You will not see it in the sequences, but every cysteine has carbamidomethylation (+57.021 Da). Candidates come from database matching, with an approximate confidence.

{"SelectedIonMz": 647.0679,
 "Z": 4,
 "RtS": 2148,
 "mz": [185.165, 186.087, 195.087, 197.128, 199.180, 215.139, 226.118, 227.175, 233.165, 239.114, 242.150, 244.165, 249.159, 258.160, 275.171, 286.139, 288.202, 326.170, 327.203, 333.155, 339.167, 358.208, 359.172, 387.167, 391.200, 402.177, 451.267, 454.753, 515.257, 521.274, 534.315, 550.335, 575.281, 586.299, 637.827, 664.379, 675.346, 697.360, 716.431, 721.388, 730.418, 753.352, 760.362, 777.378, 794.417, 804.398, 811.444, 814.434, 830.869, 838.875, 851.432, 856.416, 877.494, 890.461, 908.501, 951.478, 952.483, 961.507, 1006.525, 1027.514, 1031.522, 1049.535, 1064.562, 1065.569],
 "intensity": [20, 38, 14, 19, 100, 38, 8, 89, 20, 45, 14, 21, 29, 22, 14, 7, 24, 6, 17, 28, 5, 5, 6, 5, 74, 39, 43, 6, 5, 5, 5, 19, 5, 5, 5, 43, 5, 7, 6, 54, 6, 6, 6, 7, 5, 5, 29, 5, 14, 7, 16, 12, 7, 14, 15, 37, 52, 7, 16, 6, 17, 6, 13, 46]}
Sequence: THYIASSNTDKTGENGPFNVYLR with an M+1 precursor
How sure: medium
Other possibilities: THYIASSNTDKTGEN[+0.9840]GPFNVYLR [very low]
A deamidated peptide is hard to tell from a heavier isotope of the unmodified one.
Neutral mass: 2584.242 Da (M+1 peak)
Peaks accounted for (first sequence): 239.114 = b2; 288.202 = y2; 359.172 = PFN internal; 402.177 = b3; 451.267 = y3; 454.753 = y7^2; 515.257 = b4; 550.335 = y4; 586.299 = b5; 664.379 = y5; 753.352 = b14^2; 760.362 = b7; 794.417 = y6-17; 811.444 = y6; 838.875 = b16^2; 908.501 = y7

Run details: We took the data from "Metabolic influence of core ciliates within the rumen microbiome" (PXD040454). The sample analysed here came from Capra hircus. Conditions of this sample: material: rumen fluid. Protease: trypsin. The mass spectrometer used for acquisition was Q Exactive HF.